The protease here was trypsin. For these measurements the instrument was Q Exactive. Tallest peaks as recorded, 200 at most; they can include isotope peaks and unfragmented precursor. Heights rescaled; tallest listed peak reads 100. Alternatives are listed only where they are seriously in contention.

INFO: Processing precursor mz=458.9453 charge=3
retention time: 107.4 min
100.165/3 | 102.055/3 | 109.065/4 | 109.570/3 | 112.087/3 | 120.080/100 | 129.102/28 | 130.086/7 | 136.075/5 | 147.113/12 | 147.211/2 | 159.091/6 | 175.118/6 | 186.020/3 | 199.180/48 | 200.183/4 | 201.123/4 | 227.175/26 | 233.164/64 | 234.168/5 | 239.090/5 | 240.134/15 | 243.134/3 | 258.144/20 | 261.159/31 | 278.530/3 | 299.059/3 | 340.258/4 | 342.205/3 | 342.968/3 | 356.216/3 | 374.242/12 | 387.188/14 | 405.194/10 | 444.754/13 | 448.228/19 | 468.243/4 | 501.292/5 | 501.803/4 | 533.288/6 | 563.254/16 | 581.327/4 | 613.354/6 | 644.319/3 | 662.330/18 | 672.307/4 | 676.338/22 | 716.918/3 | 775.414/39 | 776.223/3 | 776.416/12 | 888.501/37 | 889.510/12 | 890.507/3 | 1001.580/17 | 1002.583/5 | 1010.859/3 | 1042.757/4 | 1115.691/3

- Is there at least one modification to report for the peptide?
  No reportable modification.

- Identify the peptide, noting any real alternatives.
  * LFLLLLEKEEK: firm

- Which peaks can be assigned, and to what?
  y1 at 147.113; y3 at 405.194; y4 at 533.288; y5 at 662.330; y6 at 775.414; y7 at 888.501; y7 2+ at 444.754; y8 at 1001.580; y8 2+ at 501.292; b2 at 261.159; b3 at 374.242; y1-H2O at 129.102; y1-NH3 at 130.086; y2-H2O at 258.144; y3-H2O at 387.188; y5-H2O at 644.319; a2 at 233.164; internal LL-CO at 199.180; internal LL at 227.175; internal LE at 243.134; internal LLL at 340.258; internal LLE at 356.216; imm(E) at 102.055; imm(F) at 120.080; internal LL-CO M+1 at 200.183; a2 M+1 at 234.168; y6 M+1 at 776.416; y7 M+1 at 889.510; y7 M+2 at 890.507; y8 M+1 at 1002.583

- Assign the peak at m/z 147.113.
  The ion y1 gives the peak at m/z 147.113; it corresponds to the last residue (K), charge 1+.